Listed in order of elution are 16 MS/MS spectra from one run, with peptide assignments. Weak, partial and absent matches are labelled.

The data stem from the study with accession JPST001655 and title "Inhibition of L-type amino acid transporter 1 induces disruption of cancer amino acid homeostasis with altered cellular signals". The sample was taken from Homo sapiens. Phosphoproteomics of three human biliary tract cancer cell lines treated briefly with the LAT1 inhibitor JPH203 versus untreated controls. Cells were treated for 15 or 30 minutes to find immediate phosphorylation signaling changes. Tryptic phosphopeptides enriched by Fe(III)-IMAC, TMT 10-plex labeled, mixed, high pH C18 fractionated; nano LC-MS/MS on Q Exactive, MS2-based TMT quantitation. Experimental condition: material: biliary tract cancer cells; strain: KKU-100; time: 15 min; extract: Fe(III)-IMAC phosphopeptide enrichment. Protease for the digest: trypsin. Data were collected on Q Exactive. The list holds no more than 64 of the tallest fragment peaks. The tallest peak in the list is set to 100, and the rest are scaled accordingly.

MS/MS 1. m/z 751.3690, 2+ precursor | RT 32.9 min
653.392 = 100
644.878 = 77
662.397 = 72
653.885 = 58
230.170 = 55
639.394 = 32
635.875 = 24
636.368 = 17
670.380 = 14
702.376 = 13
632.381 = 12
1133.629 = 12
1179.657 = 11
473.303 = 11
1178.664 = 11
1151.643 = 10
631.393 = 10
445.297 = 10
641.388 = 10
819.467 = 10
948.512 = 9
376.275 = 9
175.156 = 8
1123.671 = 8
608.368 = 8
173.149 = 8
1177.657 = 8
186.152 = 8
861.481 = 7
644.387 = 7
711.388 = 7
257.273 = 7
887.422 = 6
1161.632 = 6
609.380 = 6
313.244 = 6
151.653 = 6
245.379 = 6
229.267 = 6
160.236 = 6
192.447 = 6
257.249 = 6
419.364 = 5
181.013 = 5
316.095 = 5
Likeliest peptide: [+229.1629]-SRYS[+79.9663]RS[+79.9663]K[+229.1629]
Match confidence: likely, 65%
Close rivals: [+229.1629]-SRY[+79.9663]SRS[+79.9663]K[+229.1629] [long shot, 15%]; [+229.1629]-SRY[+79.9663]S[+79.9663]RSK[+229.1629] [long shot, 5%]
The peaks do not settle the modification site.
Interpreted peaks (best match):
ion	m/z
cleaved tag	230.170
y1	376.275
y2-H3PO4	445.297
b2	473.303
a3	608.368
b3	636.368
precursor-H3PO4++	702.376
b5-H3PO4	861.481

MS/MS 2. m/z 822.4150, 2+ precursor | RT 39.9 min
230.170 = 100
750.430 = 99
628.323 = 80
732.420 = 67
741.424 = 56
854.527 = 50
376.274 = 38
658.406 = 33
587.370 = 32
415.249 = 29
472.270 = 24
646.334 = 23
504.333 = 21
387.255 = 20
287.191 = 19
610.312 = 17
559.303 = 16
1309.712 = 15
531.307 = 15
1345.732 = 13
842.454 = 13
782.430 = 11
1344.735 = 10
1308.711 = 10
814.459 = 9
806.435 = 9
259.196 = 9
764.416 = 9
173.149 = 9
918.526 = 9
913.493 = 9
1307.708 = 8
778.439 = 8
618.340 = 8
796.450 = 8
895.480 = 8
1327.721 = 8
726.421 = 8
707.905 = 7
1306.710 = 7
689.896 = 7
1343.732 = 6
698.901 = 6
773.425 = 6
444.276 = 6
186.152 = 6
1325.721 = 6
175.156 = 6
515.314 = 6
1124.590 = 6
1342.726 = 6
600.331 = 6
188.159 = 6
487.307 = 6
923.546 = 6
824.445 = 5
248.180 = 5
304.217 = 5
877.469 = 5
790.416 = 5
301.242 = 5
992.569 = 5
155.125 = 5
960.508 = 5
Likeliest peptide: [+229.1629]-GQGSS[+79.9663]PVAM[+15.9949]QK[+229.1629]
Match confidence: near certain, 99%
Theoretical neutral mass: 1642.8156 Da
Interpreted peaks:
ion	m/z
cleaved tag	230.170
a1	259.196
b1	287.191
y1	376.274
a2	387.255
b2	415.249
a3	444.276
b3	472.270
y2-NH3	487.307
y2	504.333
a4	531.307
b4	559.303
y3-CH4SO	587.370
b5-H3PO4	628.323
y4-CH4SO	658.406
precursor-H3PO4++	773.425
precursor-CH4SO++	790.416
b7-H3PO4	824.445
y6-CH4SO	854.527
b8-H3PO4	895.480
y6	918.526

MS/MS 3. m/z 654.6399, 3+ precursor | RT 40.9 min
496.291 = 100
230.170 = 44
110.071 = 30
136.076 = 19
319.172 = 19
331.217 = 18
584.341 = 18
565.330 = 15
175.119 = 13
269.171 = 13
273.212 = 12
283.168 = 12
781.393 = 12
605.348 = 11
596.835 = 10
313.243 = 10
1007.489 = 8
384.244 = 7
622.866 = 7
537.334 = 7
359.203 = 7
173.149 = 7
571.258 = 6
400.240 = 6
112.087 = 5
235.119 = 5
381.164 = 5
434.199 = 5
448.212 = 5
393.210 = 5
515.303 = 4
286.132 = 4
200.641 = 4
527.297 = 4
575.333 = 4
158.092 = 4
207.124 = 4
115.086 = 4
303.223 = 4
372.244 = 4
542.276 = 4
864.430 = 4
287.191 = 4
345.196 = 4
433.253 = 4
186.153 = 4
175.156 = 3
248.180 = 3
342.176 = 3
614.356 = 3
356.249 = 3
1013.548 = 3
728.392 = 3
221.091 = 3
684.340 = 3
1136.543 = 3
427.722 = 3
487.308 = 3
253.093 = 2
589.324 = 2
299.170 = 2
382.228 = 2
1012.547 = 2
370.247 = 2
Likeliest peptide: [+229.1629]-TPHYGS[+79.9663]QTPLHDGSR
Match confidence: toss-up, 55%
Close rivals: [+229.1629]-TPHYGSQT[+79.9663]PLHDGSR [toss-up, 45%]
The peaks do not settle the modification site.
Interpreted peaks (best match):
ion	m/z
imm. H	110.071
imm. R-NH3	112.087
imm. Y	136.076
y1-NH3	158.092
y1	175.119
cleaved tag	230.170
b3++	283.168
y5++	286.132
a1	303.223
y3	319.172
b1	331.217
b5++	393.210
b6-H3PO4++	427.722
y4	434.199
a3	537.334
b8-H3PO4++	542.276
b3	565.330
y5	571.258
y6	684.340
b4	728.392
y7	781.393
y8-H2O	864.430
y11-H3PO4	1136.543

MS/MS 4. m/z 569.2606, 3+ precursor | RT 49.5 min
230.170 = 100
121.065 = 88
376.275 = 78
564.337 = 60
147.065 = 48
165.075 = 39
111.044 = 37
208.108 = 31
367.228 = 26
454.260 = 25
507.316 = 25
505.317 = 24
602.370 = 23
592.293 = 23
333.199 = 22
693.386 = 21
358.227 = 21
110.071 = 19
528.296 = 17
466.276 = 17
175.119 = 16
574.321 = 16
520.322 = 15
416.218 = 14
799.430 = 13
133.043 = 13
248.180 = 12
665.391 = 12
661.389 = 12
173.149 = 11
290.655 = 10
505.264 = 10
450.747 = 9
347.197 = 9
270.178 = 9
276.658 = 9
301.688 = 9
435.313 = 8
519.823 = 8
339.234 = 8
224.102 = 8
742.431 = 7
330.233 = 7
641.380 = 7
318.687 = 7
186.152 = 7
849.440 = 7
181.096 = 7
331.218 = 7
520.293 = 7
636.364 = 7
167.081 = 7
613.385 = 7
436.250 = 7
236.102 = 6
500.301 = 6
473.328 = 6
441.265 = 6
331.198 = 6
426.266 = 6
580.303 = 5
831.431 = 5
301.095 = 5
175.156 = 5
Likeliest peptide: [+229.1629]-HSLS[+79.9663]GSS[+79.9663]PGMK[+229.1629]
Match confidence: likely, 65%
Close rivals: [+229.1629]-HSLS[+79.9663]GS[+79.9663]SPGMK[+229.1629] [long shot, 20%]
The peaks do not settle the modification site.
Interpreted peaks (best match):
ion	m/z
imm. H	110.071
cleaved tag	230.170
b4-H3PO4++	318.687
y4++	331.198
a1	339.234
b5-H3PO4++	347.197
b1	367.228
y1	376.275
a2	426.266
b2-H2O	436.250
b2	454.260
y2	507.316
y3	564.337
b4-H3PO4	636.364
y4	661.389
b5-H3PO4	693.386

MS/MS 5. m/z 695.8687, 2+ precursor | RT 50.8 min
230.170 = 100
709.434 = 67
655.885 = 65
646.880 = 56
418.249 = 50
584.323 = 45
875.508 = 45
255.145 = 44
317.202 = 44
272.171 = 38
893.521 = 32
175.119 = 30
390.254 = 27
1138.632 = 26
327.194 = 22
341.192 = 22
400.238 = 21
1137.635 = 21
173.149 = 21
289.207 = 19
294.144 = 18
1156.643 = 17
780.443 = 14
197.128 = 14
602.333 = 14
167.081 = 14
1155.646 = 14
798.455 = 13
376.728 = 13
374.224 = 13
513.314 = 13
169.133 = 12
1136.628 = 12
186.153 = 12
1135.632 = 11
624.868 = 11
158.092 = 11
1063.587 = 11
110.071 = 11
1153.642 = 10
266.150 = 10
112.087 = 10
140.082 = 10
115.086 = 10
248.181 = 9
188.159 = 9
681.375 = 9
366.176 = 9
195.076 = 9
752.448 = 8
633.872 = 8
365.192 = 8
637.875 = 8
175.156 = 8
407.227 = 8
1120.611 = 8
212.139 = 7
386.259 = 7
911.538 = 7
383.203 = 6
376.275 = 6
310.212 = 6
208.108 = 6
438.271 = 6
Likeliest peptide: [+229.1629]-STPS[+79.9663]PVLQPR
Match confidence: near certain, 99%
Theoretical neutral mass: 1389.7220 Da
Interpreted peaks:
ion	m/z
imm. R-NH3	112.087
y1-NH3	158.092
int(PV-CO)	169.133
y1	175.119
int(PV)	197.128
cleaved tag	230.170
y2-NH3	255.145
y2	272.171
a1	289.207
int(PVL)	310.212
b1	317.202
y3-NH3	383.203
a2	390.254
b2	418.249
int(PVLQ)	438.271
y4	513.314
b4-H3PO4	584.323
precursor-H3PO4++	646.880
b5-H3PO4	681.375
y6	709.434
b6-H3PO4	780.443
y8-H3PO4	875.508
b7-H3PO4	893.521

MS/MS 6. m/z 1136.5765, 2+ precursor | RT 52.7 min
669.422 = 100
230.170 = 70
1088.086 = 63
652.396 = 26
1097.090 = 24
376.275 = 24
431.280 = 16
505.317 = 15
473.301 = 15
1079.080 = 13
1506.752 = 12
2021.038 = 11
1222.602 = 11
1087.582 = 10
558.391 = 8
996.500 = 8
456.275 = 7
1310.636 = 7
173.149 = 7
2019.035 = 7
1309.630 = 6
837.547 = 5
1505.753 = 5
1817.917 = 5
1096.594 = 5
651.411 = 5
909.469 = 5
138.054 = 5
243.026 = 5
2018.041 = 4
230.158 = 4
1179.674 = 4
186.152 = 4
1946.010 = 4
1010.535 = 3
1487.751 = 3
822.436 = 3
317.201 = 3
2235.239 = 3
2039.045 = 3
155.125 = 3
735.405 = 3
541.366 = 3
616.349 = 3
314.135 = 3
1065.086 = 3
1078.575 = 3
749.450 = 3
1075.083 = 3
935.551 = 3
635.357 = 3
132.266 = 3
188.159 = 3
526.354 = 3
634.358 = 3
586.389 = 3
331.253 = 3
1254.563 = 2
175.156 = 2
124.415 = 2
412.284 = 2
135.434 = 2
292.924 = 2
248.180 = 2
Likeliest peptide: [+229.1629]-SRLT[+79.9663]PVSPESSSTEEK[+229.1629]
Match confidence: near certain, 99%
Theoretical neutral mass: 2271.1401 Da
Interpreted peaks:
ion	m/z
cleaved tag	230.170
int(SPE)	314.135
b1	317.201
y1	376.275
b2-NH3	456.275
b2	473.301
y2	505.317
a3	558.391
b3	586.389
y3-H2O	616.349
y3	634.358
b4-H3PO4	669.422
y4	735.405
y5	822.436
y6	909.469
y7	996.500
precursor-H3PO4++	1087.582
y9	1222.602
y10	1309.630
y10 13C	1310.636
y12-H2O	1487.751
y12	1505.753

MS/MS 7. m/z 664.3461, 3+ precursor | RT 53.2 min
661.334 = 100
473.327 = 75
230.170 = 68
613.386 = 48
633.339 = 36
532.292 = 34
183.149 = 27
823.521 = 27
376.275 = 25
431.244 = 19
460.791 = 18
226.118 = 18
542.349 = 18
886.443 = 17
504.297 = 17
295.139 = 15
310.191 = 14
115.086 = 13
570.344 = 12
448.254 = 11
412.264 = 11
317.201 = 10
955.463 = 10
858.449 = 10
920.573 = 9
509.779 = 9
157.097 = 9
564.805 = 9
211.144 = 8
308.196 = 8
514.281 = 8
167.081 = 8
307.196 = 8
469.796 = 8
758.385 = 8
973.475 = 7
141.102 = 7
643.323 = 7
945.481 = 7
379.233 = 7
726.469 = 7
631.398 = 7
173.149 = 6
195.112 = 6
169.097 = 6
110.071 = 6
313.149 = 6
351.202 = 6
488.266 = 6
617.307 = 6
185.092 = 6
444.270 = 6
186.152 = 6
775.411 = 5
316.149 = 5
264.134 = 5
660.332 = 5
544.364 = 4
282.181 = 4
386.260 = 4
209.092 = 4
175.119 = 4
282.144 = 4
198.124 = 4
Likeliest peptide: [+229.1629]-SNTEPQSPPIAS[+79.9663]PK[+229.1629]
Match confidence: near certain, 99%
Theoretical neutral mass: 1990.0178 Da
Interpreted peaks:
ion	m/z
int(SP-CO)	157.097
int(SP-H2O)	167.081
int(PI-CO)	183.149
int(SP)	185.092
int(PP)	195.112
int(PQ-CO)	198.124
int(PI)	211.144
int(PQ)	226.118
cleaved tag	230.170
int(SPP-H2O)	264.134
int(SPP)	282.144
int(PIA)	282.181
int(PQS-H2O)	295.139
y4-H3PO4++	307.196
int(PPI)	308.196
int(PQS)	313.149
b1	317.201
y1	376.275
int(PPIA)	379.233
y6-H3PO4++	412.264
b2	431.244
y7-H3PO4++	460.791
y2	473.327
a3	504.297
y7++	509.779
b3-H2O	514.281
b3	532.292
y3-H3PO4	542.349
y4-H3PO4	613.386
a4	633.339
b4-H2O	643.323
b4	661.334
y5-H3PO4	726.469
b5	758.385
y6-H3PO4	823.521
a6	858.449
b6	886.443
y7-H3PO4	920.573
a7	945.481
b7-H2O	955.463
b7	973.475

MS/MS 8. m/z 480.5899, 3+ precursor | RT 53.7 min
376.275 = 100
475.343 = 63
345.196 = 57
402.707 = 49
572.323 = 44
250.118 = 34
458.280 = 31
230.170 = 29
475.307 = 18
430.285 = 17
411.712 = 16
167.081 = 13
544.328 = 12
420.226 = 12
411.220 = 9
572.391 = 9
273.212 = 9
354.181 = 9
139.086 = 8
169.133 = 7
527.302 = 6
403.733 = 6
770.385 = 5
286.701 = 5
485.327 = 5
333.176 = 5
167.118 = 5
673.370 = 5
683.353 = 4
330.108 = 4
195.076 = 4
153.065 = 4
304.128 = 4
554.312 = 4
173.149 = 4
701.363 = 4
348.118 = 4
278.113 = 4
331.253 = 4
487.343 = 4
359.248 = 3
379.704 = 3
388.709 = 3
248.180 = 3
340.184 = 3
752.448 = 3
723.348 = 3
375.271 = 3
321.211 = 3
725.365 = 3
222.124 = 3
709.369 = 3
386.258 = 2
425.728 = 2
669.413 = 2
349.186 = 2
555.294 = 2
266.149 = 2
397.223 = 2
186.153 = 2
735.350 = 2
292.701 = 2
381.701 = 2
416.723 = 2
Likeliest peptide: [+229.1629]-DLNES[+79.9663]PVK[+229.1629]
Match confidence: near certain, 99%
Theoretical neutral mass: 1438.7475 Da
Interpreted peaks:
ion	m/z
cleaved tag	230.170
y3++	286.701
y4-H3PO4++	321.211
b1	345.196
y1-NH3	359.248
y1	376.275
a2	430.285
b2	458.280
y2	475.343
a3	544.328
b3-H2O	554.312
b3-NH3	555.294
b3	572.323
y3	572.391
a4	673.370
b4-H2O	683.353
b4	701.363
b5-H3PO4	770.385

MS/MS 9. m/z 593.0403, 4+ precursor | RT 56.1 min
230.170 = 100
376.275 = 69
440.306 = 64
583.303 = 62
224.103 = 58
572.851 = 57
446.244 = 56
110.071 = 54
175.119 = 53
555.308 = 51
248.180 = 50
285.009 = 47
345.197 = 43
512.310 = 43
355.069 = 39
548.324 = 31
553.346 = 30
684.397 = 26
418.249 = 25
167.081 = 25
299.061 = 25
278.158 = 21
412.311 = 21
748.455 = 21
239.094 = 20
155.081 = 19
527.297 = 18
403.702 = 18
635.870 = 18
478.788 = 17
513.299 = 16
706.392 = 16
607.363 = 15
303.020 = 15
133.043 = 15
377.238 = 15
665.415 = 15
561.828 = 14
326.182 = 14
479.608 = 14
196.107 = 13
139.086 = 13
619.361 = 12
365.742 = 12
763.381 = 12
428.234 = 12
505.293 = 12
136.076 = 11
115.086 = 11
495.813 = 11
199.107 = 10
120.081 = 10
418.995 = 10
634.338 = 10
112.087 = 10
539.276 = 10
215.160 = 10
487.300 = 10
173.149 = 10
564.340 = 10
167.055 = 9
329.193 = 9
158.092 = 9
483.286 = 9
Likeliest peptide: [+229.1629]-DTHPGS[+79.9663]PGS[+79.9663]PGPALRPLPAR
Match confidence: near certain, 99%
Theoretical neutral mass: 2368.1293 Da
Interpreted peaks:
ion	m/z
imm. H	110.071
imm. R-NH3	112.087
y1-NH3	158.092
y1	175.119
cleaved tag	230.170
y3-NH3	326.182
b1	345.197
b6-H3PO4++	403.702
a2	418.249
b2-H2O	428.234
b2	446.244
y9-NH3++	487.300
y9++	495.813
y5	553.346
a3	555.308
y11-NH3++	564.340
y11++	572.851
b3	583.303
y12-H3PO4++	607.363
y13-H3PO4++	635.870
y14-H3PO4++	684.397

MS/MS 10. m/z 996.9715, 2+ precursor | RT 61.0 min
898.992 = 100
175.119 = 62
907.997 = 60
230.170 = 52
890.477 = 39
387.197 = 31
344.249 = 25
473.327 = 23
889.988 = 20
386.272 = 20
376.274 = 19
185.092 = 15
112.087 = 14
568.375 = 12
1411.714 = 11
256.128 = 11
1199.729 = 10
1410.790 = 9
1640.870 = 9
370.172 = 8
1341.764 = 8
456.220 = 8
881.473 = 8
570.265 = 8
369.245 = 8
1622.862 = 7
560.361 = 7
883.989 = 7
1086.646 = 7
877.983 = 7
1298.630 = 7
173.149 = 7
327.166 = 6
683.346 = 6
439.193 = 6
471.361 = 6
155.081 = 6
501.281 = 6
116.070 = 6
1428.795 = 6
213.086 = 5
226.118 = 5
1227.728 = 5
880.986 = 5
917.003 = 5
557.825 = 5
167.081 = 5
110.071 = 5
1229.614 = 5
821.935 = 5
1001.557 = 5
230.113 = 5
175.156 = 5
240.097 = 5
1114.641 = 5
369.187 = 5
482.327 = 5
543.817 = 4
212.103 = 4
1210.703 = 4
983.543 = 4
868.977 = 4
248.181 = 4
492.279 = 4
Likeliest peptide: [+229.1629]-RLS[+79.9663]SSSATLLNS[+79.9663]PDR
Match confidence: very likely, 90%
Theoretical neutral mass: 1991.9281 Da
Interpreted peaks:
ion	m/z
imm. R-NH3	112.087
y1	175.119
cleaved tag	230.170
y3-H2O	369.187
y3-NH3	370.172
b1	386.272
y3	387.197
y7-NH3++	439.193
y4-H3PO4	456.220
a2	471.361
b2-NH3	482.327
b8-H3PO4++	501.281
b9-H3PO4++	557.825
b3-H3PO4	568.375
y5-H3PO4	570.265
y6-H3PO4	683.346
b8-H3PO4	1001.557
b9-H3PO4	1114.641
b10-H3PO4	1227.728
y12-H3PO4	1229.614
b11-H3PO4	1341.764

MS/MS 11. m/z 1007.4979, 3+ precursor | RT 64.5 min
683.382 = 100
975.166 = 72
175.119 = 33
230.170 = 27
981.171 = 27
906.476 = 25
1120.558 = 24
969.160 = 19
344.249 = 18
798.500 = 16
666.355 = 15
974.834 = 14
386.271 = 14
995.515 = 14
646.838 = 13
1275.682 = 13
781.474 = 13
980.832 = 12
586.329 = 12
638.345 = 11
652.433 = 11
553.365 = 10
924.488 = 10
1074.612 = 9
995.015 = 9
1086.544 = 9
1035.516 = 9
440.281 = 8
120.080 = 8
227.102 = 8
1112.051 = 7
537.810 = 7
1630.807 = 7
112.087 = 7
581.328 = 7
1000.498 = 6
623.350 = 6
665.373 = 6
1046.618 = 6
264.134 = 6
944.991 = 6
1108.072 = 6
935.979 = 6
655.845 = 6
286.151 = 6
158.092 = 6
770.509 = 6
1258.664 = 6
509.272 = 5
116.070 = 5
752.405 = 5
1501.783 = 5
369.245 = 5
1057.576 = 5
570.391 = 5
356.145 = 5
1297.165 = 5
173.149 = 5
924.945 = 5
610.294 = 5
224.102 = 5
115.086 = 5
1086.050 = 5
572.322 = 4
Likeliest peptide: [+229.1629]-RALVEFESNPEETREPGS[+79.9663]PPSVQR
Match confidence: near certain, 99%
Theoretical neutral mass: 3019.4603 Da
Interpreted peaks:
ion	m/z
imm. R-NH3	112.087
imm. F	120.080
y1-NH3	158.092
y1	175.119
int(PE)	227.102
cleaved tag	230.170
y2-NH3	286.151
int(PEE)	356.145
b1	386.271
b2-NH3	440.281
int(PPSVQ)	509.272
b7++	537.810
b3-NH3	553.365
b3	570.391
b8-H2O++	572.322
b8++	581.328
y5	586.329
b9++	638.345
y12-H3PO4++	646.838
b4-NH3	652.433
y6-H2O	665.373
y6-NH3	666.355
y6	683.382
y7-H3PO4	752.405
a5	770.509
b5-NH3	781.474
b5	798.500
y9-H3PO4	906.476
y17-H3PO4++	924.945
b14-NH3++	935.979
precursor-H3PO4+++	974.834
b15-NH3++	1000.498
y10-H3PO4	1035.516
a7	1046.618
b7-NH3	1057.576
b7	1074.612
b17++	1086.050
b17++ 13C	1086.544
b18-H3PO4++	1120.558
b9-NH3	1258.664
b9	1275.682
b11	1501.783

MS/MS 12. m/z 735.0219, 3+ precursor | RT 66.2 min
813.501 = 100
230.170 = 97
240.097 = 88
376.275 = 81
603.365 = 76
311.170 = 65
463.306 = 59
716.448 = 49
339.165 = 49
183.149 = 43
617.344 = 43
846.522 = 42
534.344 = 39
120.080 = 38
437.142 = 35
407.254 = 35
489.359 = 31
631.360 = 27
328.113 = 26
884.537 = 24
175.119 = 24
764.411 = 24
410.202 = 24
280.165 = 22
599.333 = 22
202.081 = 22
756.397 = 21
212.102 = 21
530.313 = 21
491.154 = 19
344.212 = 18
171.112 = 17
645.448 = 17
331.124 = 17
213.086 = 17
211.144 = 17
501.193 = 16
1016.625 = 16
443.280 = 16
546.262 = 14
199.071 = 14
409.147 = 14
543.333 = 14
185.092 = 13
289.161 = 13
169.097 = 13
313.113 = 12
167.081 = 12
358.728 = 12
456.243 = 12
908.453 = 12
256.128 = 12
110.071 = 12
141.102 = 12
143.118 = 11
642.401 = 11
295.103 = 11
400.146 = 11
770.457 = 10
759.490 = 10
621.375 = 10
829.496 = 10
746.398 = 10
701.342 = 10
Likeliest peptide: [+42.0106]-SSNC[+57.0215]TSTTAVAVAPLS[+79.9663]ASK[+229.1629]
Match confidence: near certain, 99%
Theoretical neutral mass: 2202.0442 Da
Interpreted peaks:
ion	m/z
b2-H2O	199.071
cleaved tag	230.170
b3-H2O	313.113
b3	331.124
y5-H3PO4++	358.728
y1	376.275
y6-H3PO4++	407.254
y6++	456.243
y2	463.306
b4	491.154
y3	534.344
y4-H3PO4	603.365
y10-H2O++	617.344
y4	701.342
y5-H3PO4	716.448
y6-H3PO4	813.501
y7-H3PO4	884.537

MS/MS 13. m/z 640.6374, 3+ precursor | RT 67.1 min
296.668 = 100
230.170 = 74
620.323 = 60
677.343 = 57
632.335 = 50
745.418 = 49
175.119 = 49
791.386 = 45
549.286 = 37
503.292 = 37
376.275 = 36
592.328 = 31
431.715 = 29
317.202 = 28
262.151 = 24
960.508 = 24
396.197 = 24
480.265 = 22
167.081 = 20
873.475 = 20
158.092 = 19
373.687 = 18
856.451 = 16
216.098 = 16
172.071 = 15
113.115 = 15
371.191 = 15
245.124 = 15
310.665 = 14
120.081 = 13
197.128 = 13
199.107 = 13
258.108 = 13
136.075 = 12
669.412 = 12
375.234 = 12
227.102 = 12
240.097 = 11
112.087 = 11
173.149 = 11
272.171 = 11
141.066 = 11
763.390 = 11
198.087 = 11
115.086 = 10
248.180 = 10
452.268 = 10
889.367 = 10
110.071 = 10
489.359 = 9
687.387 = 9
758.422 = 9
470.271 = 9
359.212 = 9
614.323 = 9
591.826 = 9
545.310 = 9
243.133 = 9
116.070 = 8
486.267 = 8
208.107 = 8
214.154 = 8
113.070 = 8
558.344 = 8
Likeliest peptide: [+229.1629]-SYS[+79.9663]AGNASQLEQLSR
Match confidence: near certain, 99%
Theoretical neutral mass: 1918.8989 Da
Interpreted peaks:
ion	m/z
imm. R-NH3	112.087
imm. Y	136.075
y1-NH3	158.092
int(GN)	172.071
y1	175.119
int(SQ-H2O)	198.087
int(SQ)	216.098
cleaved tag	230.170
int(EQ-H2O)	240.097
int(LE)	243.133
y2-NH3	245.124
int(EQ)	258.108
y2	262.151
b1	317.202
int(QLE)	371.191
y3	375.234
a2	452.268
b2	480.265
y4-NH3	486.267
y4	503.292
b3-H3PO4	549.286
y5-H2O	614.323
b4-H3PO4	620.323
y5	632.335
b5-H3PO4	677.343
y6	745.418
b6-H3PO4	791.386
y7-NH3	856.451
y7	873.475
b6	889.367
y8	960.508

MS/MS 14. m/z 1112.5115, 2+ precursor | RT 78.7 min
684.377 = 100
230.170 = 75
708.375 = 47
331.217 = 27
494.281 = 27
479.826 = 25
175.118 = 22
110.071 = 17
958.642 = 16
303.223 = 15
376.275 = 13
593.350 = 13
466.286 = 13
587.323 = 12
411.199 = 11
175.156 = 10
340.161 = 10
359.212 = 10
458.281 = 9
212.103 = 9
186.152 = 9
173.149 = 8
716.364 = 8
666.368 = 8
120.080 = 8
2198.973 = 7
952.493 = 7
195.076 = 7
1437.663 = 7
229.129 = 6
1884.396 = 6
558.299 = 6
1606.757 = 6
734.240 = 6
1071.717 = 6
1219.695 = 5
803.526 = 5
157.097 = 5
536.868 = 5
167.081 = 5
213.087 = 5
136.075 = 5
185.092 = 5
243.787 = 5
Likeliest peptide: [+229.1629]-TYVDPFTY[+79.9663]EDPNQAVR
Match confidence: toss-up, 60%
Close rivals: [+229.1629]-TYVDPFT[+79.9663]YEDPNQAVR [toss-up, 40%]
The peaks do not settle the modification site.
Interpreted peaks (best match):
ion	m/z
imm. F	120.080
imm. Y	136.075
y1	175.118
int(DP-CO)	185.092
int(PN)	212.103
int(DP)	213.087
cleaved tag	230.170
a1	303.223
b1	331.217
int(PNQ)	340.161
int(PNQA)	411.199
a2	466.286
b2	494.281
y5	587.323
b3	593.350
y6	684.377
b4	708.375
b6	952.493

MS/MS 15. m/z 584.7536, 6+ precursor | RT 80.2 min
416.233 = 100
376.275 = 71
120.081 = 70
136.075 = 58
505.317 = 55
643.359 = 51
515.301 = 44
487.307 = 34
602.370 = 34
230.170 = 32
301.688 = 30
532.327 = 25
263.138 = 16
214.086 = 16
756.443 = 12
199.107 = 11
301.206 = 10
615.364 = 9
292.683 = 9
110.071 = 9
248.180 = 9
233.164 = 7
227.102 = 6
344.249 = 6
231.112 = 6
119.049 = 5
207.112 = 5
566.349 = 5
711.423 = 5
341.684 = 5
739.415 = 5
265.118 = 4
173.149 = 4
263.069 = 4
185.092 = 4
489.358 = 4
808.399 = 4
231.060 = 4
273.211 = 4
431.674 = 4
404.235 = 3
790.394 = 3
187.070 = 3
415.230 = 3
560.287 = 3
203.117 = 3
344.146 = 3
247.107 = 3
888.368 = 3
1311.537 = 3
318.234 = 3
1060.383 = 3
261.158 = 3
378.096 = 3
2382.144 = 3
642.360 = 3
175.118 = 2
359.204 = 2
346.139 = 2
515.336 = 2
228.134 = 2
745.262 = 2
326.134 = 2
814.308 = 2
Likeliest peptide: [+229.1629]-ADVQLFM[+15.9949]DDDS[+79.9663]YSHHS[+79.9663]GLEYADPEK[+229.1629]
Match confidence: long shot, 15%
Close rivals: [+229.1629]-ADVQLFM[+15.9949]DDDSYS[+79.9663]HHS[+79.9663]GLEYADPEK[+229.1629] [long shot, 15%]; [+229.1629]-ADVQLFM[+15.9949]DDDSYSHHS[+79.9663]GLEY[+79.9663]ADPEK[+229.1629] [long shot, 10%]; [+229.1629]-ADVQLFM[+15.9949]DDDS[+79.9663]YS[+79.9663]HHSGLEYADPEK[+229.1629] [long shot, 10%]
The peaks do not settle the modification site.
Interpreted peaks (best match):
ion	m/z
imm. H	110.071
imm. F	120.081
imm. Y	136.075
int(AD)	187.070
int(PE-CO)	199.107
int(PE)	227.102
int(VQ)	228.134
cleaved tag	230.170
int(DD)	231.060
int(LF-CO)	233.164
int(LF)	261.158
int(M[+15.9949]D)	263.069
a1	273.211
y3-H2O++	292.683
b1	301.206
y3++	301.688
y4++	359.204
y1	376.275
int(M[+15.9949]DD)	378.096
b2	416.233
a3	487.307
y2	505.317
b3	515.301
y3	602.370
a4	615.364
b4	643.359
b5-NH3	739.415
b5	756.443

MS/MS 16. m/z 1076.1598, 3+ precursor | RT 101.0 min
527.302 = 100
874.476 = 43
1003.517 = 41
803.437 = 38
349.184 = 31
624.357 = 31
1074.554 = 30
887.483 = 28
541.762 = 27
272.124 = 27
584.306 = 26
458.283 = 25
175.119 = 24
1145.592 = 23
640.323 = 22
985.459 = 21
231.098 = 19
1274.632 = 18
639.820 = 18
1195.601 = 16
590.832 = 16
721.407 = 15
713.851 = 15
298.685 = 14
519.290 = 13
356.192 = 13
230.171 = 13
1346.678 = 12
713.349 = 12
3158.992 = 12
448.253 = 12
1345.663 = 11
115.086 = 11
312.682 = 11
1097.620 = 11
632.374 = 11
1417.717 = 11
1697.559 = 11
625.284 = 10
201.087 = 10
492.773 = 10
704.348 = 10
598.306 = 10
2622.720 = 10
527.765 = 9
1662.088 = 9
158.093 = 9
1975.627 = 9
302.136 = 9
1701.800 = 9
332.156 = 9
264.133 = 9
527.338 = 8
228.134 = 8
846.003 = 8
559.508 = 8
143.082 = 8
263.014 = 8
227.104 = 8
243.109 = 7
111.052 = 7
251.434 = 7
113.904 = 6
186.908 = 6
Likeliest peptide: [+229.1629]-LDS[+79.9663]PPPS[+79.9663]PITEASEAAEAAEAGNLAVSSR
Match confidence: near certain, 99%
Theoretical neutral mass: 3225.4683 Da
Interpreted peaks:
ion	m/z
int(AA-CO)	115.086
int(AA)	143.082
y1-NH3	158.093
y1	175.119
int(EA)	201.087
int(NL)	228.134
cleaved tag	230.171
int(TE)	231.098
int(AGN)	243.109
int(EAA)	272.124
int(TEA)	302.136
y3-NH3	332.156
y3	349.184
int(AGNL)	356.192
y4	448.253
b2	458.283
y5	519.290
b3-H3PO4	527.302
b4-H3PO4	624.357
b3	625.284
y6	632.374
b5-H3PO4	721.407
y8	803.437
y9	874.476
b7-H3PO4	985.459
y10	1003.517
y11	1074.554
y12	1145.592
b9-H3PO4	1195.601
y13	1274.632
y14	1345.663
y14 13C	1346.678